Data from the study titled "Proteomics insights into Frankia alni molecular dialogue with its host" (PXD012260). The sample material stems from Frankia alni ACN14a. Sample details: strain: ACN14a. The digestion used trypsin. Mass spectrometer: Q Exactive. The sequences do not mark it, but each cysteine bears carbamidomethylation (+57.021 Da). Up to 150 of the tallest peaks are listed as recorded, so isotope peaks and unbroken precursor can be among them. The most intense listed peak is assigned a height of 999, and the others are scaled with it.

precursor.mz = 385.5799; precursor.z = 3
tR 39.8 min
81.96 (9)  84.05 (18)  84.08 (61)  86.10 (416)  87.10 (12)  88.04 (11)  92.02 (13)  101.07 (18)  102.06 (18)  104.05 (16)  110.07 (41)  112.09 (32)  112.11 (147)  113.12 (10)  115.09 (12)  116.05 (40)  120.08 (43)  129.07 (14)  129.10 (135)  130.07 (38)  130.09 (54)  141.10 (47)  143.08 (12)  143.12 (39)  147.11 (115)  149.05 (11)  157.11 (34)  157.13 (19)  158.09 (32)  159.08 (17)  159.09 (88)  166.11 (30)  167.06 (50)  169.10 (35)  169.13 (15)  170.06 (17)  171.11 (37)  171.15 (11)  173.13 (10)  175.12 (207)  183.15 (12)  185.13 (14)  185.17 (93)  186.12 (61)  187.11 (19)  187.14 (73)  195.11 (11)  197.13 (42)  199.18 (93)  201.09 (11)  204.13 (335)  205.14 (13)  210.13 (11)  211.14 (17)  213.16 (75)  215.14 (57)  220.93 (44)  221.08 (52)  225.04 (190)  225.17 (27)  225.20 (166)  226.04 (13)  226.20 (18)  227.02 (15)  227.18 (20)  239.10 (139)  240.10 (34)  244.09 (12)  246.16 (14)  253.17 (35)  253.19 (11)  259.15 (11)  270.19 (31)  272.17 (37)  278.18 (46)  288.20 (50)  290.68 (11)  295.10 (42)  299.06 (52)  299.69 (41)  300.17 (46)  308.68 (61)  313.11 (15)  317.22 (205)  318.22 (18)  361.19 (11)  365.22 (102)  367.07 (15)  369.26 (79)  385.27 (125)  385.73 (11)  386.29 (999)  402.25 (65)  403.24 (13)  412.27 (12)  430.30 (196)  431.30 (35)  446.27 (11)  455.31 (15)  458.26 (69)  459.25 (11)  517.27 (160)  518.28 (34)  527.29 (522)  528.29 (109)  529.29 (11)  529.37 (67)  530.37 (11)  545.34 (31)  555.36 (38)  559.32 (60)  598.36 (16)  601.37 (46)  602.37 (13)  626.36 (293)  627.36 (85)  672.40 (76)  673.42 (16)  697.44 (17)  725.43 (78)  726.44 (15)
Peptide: LRAADVVLLGK
Conf.: almost certain
Alternative assignments: n/a
Elemental formula: C52H95N15O14 | Monoisotopic mass: 1153.7183 Da | Precursor mass error: -0.4 ppm | Bonds covered: 9 of 10 | Taxon: Frankia alni | Neutral mass: 1153.718 Da
Annotation: 147.11 y1, 204.13 y2, 317.22 y3, 430.30 y4, 529.37 y5, 272.17 y8+++, 270.19 b2, 412.27 b4, 527.29 b5, 626.36 b6, 725.43 b7, 129.10 y1-H2O, 130.09 y1-NH3, 186.12 y2-H2O, 187.11 y2-NH3, 253.17 b2-NH3, 697.44 a7, 84.08 immonium K-NH3, 86.10 immonium L/I, 88.04 immonium D, 112.09 immonium R-NH3, 87.10 immonium L/I isotope, 205.14 y2 isotope, 318.22 y3 isotope, 431.30 y4 isotope, 528.29 b5 isotope, 529.29 b5 2nd isotope, 530.37 y5 isotope, 627.36 b6 isotope, 726.44 b7 isotope